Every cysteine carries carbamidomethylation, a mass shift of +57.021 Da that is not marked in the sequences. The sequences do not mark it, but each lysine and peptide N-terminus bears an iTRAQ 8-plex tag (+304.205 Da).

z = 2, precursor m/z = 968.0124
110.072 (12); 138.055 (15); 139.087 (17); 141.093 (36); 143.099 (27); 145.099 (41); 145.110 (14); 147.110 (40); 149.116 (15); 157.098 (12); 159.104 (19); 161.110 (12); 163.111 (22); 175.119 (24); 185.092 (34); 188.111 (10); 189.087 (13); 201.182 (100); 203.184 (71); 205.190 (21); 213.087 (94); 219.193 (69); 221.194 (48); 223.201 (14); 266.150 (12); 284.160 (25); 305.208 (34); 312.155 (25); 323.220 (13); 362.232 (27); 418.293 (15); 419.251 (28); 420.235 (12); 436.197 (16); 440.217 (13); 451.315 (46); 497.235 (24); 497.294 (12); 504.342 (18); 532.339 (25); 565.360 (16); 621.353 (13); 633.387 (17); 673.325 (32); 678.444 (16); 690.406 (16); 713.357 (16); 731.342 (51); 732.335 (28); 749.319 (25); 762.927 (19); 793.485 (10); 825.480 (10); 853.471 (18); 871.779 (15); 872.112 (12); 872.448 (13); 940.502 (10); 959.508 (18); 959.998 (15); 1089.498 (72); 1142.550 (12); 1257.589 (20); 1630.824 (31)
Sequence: GGLTGYSSDDINK
Confidence: 0.99
PTMs: only the fixed ones | Theoretical neutral mass: 1934.0206 Da | Explained intensity: 18% | Bond coverage: 11 of 12 | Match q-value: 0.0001 | Protein match: Dolichyl-diphosphooligosaccharide--protein glycosyltransferase subunit STT3A (C7M84_023176, A0A3R7QMB5) | Residues: 589-601 | Species: Penaeus vannamei | Specificity: one end was not made by the enzyme
Annotation: 451.315 [y1] | 419.251 [b2] | 362.232 [b1] | 532.339 [b3] | 1257.589 [b10] | 959.508 [precursor-NH3(2+)] | 504.342 [a3] | 853.471 [b6] | 633.387 [b4] | 678.444 [y3] | 690.406 [b5] | 565.360 [y2] | 1142.550 [b9] | 940.502 [b7] | 825.480 [a6]

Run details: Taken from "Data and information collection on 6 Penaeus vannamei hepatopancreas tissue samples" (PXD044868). The biological source of the sample is Penaeus vannamei. Sample conditions: material: hepatopancreas; treatment: white spot syndrome virus infection; time: 12 h post infection. Protein digestion was performed with trypsin. MS instrument: Q Exactive HF.